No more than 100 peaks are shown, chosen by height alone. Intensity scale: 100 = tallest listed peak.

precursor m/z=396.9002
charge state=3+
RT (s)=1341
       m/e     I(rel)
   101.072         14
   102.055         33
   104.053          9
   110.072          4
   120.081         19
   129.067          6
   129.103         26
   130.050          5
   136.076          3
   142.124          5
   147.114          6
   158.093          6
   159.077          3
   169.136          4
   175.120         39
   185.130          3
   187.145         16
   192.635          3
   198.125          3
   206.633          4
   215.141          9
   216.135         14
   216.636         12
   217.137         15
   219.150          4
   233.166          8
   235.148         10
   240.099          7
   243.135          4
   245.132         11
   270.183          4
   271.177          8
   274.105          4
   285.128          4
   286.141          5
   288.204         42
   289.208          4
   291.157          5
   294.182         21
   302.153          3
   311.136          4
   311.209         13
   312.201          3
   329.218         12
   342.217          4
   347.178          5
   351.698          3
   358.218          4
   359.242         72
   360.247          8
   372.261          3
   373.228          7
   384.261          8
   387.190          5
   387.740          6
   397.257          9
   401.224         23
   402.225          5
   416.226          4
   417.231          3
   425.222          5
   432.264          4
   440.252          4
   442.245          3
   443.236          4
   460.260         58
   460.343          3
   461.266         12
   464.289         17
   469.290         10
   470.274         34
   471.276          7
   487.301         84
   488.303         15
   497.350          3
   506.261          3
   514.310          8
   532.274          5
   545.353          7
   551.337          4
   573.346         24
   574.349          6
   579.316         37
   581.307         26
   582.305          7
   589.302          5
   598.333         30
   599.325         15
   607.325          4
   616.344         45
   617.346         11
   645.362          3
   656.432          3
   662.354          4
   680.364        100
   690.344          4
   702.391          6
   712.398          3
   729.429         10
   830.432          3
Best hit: SKLMIEQALR
Reliability: 0.99
Other contenders: nothing close
Modified residues: none
Chemical formula: C51H93N15O15S
Monoisotopic mass: 1187.6696 Da
Share of listed intensity explained: 57%
Protein: UDP-glucose 4-epimerase (galE, Q72CC3)
Residues the ladder does not order: S1-K2
Peak assignments:
487.301: y4
359.242: y3
460.260: b4
616.344: y5
288.204: y2
175.120: y1
470.274: y4-NH3
102.055: immonium E
598.333: y5-H2O
573.346: b5
488.303: y4+i
217.137: internal LM-CO
216.135: b2
101.072: immonium Q
311.209: b3-H2O
329.218: b3
461.266: b4+i
617.346: y5+i
245.132: internal LM
469.290: y4-H2O
729.429: y6
104.053: immonium M
215.141: internal IE-CO
360.247: y3+i
271.177: y2-NH3
545.353: a5
471.276: y4-NH3+i
373.228: internal KLM
158.093: y1-NH3
574.349: b5+i
702.391: b6
289.208: y2+i
443.236: b4-NH3
243.135: internal IE
342.217: y3-NH3
358.218: internal LMI
432.264: a4
351.698: b6(2+)
198.125: b2-H2O
185.130: internal AL
712.398: y6-NH3

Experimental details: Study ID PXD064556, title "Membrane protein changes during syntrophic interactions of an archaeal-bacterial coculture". Species listed for the study: Nitratidesulfovibrio vulgaris str. Hildenborough and Methanococcus maripaludis S2. Stationary-phase cells pelleted, washed, sonicated in Tris; 100 µg protein reduced, alkylated and trypsin-digested by protein aggregation capture; peptides analysed by EASY nanoLC1000 with Orbitrap Exploris 480 MS/MS, label-free. Conditions of this sample: material: whole cells; medium: CCMA medium, anaerobic, 37 °C; time: stationary phase. Digestion was done with trypsin. Run on Orbitrap Exploris 480, fragmented with HCD.